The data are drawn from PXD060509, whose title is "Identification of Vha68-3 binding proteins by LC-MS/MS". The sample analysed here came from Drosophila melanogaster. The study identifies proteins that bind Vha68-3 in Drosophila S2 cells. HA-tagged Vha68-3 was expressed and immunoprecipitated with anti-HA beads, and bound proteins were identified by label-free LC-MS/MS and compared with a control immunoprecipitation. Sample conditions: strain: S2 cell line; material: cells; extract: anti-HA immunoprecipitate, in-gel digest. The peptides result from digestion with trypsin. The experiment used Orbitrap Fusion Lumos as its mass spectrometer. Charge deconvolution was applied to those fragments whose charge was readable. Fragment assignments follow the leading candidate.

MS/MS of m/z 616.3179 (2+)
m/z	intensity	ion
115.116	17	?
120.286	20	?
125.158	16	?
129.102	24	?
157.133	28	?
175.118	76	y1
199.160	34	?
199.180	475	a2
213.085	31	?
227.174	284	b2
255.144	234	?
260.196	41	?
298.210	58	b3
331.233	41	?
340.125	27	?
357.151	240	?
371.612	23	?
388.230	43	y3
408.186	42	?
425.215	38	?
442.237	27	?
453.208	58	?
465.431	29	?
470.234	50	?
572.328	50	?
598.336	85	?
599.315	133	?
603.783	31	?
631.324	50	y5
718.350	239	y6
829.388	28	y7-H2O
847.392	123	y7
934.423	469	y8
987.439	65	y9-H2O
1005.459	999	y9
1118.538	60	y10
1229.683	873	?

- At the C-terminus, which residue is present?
  R, arginine.

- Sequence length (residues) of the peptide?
  11 amino acid residues.

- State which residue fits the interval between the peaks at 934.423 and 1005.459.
  Spacing 71.036 -> alanine (A), residue mass 71.037.

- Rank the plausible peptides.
  LLASESNENVR, probability 99%